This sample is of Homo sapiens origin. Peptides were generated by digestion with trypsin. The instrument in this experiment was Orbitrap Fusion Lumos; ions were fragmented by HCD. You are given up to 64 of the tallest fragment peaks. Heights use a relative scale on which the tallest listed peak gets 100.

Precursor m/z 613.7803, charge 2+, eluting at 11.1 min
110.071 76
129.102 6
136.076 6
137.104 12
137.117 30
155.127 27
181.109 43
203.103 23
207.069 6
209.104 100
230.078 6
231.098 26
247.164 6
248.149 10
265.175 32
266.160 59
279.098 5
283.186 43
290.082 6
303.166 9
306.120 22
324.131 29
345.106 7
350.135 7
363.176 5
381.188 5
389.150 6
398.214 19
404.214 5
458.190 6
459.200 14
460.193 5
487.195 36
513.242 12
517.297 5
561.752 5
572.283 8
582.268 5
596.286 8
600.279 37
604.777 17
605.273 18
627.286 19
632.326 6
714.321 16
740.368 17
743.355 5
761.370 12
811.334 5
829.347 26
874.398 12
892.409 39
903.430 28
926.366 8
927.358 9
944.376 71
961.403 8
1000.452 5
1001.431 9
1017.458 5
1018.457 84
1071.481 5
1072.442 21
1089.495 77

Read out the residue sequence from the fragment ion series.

Precursor record: m/z 613.7803 | charge 2+ | neutral mass 1225.546 Da.

Start at 19.018 (water plus a proton) and follow the y series from the C-terminus:
y1 155.127: +136.109 = K(+8.01)
y2 283.186: +128.059 = Q
y3 398.214: +115.028 = D
y4 513.242: +115.028 = D
y5 627.286: +114.044 = N
y6 740.368: +113.082 = L/I
y7 903.430: +163.062 = Y
y8 1018.457: +115.027 = D
y9 1089.495: +71.038 = A
Beyond the last y ion, up to the whole peptide (MH+): 137.06 = H

Beginning at a proton (1.007), read the b ions from the N-terminus:
b2 209.104: +208.097 = tentatively A + H, order unknown
b3 324.131: +115.027 = D
b4 487.195: +163.064 = Y
b5 600.279: +113.084 = L/I
b6 714.321: +114.042 = N
b7 829.347: +115.026 = D
b8 944.376: +115.029 = D
b9 1072.442: +128.066 = Q
End of the b ladder to MH+ - H2O: 136.10 = K(+8.01)

The peptide assignment is HADYLNDDQK(+8), for which the calculated mass is 1225.545 Da. The mass differences alone cannot distinguish L from I.

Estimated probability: 0.99
Ion assignments: imm. H 110.071, imm. Y 136.076, y1-H2O 137.117, y1 155.127, a2 181.109, b2 209.104, internal ND 230.078, y2-H2O 265.175, y2-NH3 266.160, internal DY 279.098, y2 283.186, b3-H2O 306.120, b3 324.131, internal NDD 345.106, internal ADY 350.135, y3-NH3 381.188, y3 398.214, internal LNDD 458.190, a4 459.200, b4 487.195, y4 513.242, a5 572.283, b5-H2O 582.268, b5 600.279, precursor-H2O++ 604.777, precursor-NH3++ 605.273, y5 627.286, b6 714.321, y6 740.368, b7-H2O 811.334, b7 829.347, y7 903.430, b8-H2O 926.366, b8-NH3 927.358, b8 944.376, y8-H2O 1000.452, y8-NH3 1001.431, y8 1018.457, y9-H2O 1071.481, b9 1072.442, y9 1089.495